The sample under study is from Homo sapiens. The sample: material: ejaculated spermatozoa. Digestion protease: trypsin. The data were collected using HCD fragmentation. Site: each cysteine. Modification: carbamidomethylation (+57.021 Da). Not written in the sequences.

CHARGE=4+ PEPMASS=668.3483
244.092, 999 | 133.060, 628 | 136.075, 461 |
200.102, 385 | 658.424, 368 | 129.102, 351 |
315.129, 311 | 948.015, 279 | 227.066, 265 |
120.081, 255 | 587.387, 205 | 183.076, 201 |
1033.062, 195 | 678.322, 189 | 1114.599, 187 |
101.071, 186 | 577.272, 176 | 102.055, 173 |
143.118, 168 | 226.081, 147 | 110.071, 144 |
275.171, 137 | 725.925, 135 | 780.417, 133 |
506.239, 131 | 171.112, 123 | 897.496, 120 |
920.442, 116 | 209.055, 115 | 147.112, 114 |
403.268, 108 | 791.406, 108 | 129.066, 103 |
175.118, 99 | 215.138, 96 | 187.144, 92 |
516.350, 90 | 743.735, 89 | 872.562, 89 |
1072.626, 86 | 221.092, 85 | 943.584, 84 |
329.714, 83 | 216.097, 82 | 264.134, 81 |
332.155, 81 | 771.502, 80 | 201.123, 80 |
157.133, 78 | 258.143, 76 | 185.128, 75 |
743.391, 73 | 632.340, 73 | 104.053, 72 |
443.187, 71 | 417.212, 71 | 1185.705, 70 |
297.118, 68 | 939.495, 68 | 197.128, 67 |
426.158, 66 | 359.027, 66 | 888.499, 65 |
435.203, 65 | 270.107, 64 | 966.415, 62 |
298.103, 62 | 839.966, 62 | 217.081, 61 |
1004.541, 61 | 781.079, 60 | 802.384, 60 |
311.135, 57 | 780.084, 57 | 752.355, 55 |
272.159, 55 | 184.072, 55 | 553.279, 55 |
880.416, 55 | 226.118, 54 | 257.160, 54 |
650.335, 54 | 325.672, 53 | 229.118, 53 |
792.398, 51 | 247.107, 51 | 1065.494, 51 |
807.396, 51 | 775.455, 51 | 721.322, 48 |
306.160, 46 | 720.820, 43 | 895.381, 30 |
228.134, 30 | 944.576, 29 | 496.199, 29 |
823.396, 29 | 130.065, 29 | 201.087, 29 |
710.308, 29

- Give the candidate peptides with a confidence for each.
  DQAQYGLTDEVHQLEATIAALKQK
Certainty: 0.99

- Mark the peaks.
  101.071 Q immonium
102.055 E immonium
110.071 H immonium
129.102 y1-H2O
136.075 Y immonium
143.118 int GL-CO
147.112 y1
157.133 int IA-CO
171.112 int GL
183.076 int EA-H2O
185.128 int IA
187.144 int LT-CO
197.128 int LT-H2O
200.102 int QA
201.087 int EA
201.123 int EV-CO
215.138 int LT
216.097 a2
217.081 int TD
221.092 int YG
226.081 b2-H2O
227.066 b2-NH3
229.118 int EV
244.092 b2
257.160 y2-H2O
258.143 y2-NH3
272.159 int GLT
275.171 y2
297.118 b3-H2O
298.103 b3-NH3
315.129 b3
329.714 y6^2
403.268 y3
426.158 b4-NH3
443.187 b4
516.350 y4
587.387 y5
632.340 y17^3
658.424 y6
725.925 y13^2
743.391 y20^3
771.502 y7
775.455 y14^2
839.966 y15^2
872.562 y8
888.499 y16-H2O^2
897.496 y16^2
939.495 y17-NH3^2
943.584 y9
948.015 y17^2
1004.541 y18^2
1033.062 y19^2
1072.626 y10
1114.599 y20^2
1185.705 y11

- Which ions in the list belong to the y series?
  y1, y2, y3, y4, y5, y6, y7, y8, y9, y10, y11, y13, y14, y15, y16, y17, y18, y19 and y20.

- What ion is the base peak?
  Identity of m/z 244.092: b2 - the first 2 residues (DQ), charge 1+.

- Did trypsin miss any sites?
  1, C-terminal to K22.

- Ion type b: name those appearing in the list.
  b2, b3 and b4.